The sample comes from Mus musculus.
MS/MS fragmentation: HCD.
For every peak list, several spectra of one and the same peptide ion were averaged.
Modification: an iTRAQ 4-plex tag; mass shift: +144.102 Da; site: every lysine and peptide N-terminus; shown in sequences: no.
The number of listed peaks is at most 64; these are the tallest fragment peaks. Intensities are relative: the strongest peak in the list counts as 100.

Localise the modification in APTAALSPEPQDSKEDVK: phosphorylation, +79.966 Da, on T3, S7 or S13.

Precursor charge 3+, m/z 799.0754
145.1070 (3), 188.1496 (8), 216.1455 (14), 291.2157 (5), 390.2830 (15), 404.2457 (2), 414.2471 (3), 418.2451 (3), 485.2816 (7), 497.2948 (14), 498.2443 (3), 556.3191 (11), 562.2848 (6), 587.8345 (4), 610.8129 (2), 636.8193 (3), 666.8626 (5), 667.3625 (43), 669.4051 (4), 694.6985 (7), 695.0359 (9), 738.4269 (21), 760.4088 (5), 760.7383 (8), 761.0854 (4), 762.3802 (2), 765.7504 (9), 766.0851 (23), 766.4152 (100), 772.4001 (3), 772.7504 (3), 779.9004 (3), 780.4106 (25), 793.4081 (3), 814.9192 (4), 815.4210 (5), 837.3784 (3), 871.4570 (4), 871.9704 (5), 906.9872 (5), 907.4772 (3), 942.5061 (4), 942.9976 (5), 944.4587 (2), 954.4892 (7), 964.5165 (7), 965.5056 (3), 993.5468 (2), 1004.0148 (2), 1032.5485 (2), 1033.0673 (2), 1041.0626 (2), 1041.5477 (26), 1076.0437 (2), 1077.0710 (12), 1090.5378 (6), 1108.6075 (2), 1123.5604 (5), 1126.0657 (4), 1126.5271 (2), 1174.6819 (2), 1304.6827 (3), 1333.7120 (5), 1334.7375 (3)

S7 is the modified position, so the peptide reads APTAALS(+79.97)PEPQDSKEDVK. b4 at 485.2816, b5 at 556.3191 and b6 at 669.4051 can be explained by S7 but not by T3. Modification at S7 explains y6++ at 497.2948, y9++ at 667.3625 and y11++ at 780.4106; modification at S13 does not.

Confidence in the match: 0.99
Annotated peaks:
y1 291.2157
y2 390.2830
y6++ 497.2948
y7 1108.6075
y9 1333.7120
y9++ 667.3625
y11++ 780.4106
y17++ 1090.5378
b1 216.1455
b3 414.2471
b4 485.2816
b5 556.3191
b6 669.4051
y12-H3PO4++ 814.9192
y13-H3PO4++ 871.4570
y14-H3PO4++ 906.9872
y15-H3PO4++ 942.5061
y17-H3PO4++ 1041.5477
b7-H3PO4 738.4269
b9-H3PO4 964.5165
b16-H3PO4++ 954.4892
b17-H3PO4++ 1004.0148
a1 188.1496
p-H3PO4+++ 766.4152
p-NH3+++ 793.4081
tag ion 145.1070
y12-H3PO4++ 13C 815.4210
y13-H3PO4++ 13C 871.9704
y14-H3PO4++ 13C 907.4772
y15-H3PO4++ 13C 942.9976
b9-H3PO4 13C 965.5056
y9 13C 1334.7375